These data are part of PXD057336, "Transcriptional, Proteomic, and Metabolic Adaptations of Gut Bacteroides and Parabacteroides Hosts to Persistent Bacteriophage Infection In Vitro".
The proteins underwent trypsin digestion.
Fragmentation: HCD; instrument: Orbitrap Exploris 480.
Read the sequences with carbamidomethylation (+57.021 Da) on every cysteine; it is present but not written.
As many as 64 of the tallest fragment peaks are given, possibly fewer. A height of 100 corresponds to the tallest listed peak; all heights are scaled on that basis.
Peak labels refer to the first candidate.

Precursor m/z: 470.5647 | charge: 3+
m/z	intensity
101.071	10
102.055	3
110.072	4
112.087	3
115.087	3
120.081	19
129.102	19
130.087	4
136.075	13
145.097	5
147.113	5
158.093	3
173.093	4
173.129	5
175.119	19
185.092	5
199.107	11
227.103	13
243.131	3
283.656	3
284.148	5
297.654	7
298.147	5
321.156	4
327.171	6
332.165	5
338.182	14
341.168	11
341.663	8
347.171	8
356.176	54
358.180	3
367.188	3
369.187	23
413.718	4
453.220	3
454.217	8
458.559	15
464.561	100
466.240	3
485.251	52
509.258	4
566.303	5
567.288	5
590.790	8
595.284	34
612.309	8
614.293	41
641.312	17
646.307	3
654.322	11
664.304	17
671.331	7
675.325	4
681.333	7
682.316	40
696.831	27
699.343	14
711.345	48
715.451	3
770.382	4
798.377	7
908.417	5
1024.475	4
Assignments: 464.561 p-H2O(3+), 356.176 y5(2+), 485.251 y3, 711.345 y5, 614.293 y4, 682.316 b6-NH3, 595.284 b5-NH3, 369.187 b3-NH3, 120.081 F immonium, 175.119 y1, 641.312 y10(2+), 338.182 y2, 699.343 b6, 227.103 int PE, 136.075 Y immonium, 199.107 int PE-CO, 341.168 b6-H2O(2+), 101.071 a1, 341.663 b6-NH3(2+), 612.309 b5, 454.217 b8-H2O(2+), 590.790 y9(2+), 347.171 y5-H2O(2+), 297.654 b5-H2O(2+), 798.377 y6, 681.333 b6-H2O, 908.417 b8-NH3, 185.092 int SP, 298.147 b5-NH3(2+), 1024.475 y8, 321.156 y2-NH3, 243.131 y3(2+), 158.093 y1-NH3, 466.240 b4-NH3, 112.087 R-NH3 immonium, 102.055 E immonium
Match: QTRPESPEFYR
Estimated probability: 0.99
PTMs: none
Elemental formula: C62H92N18O20
Theoretical neutral mass: 1408.6735 Da
Stretches of unproven order: P4-E5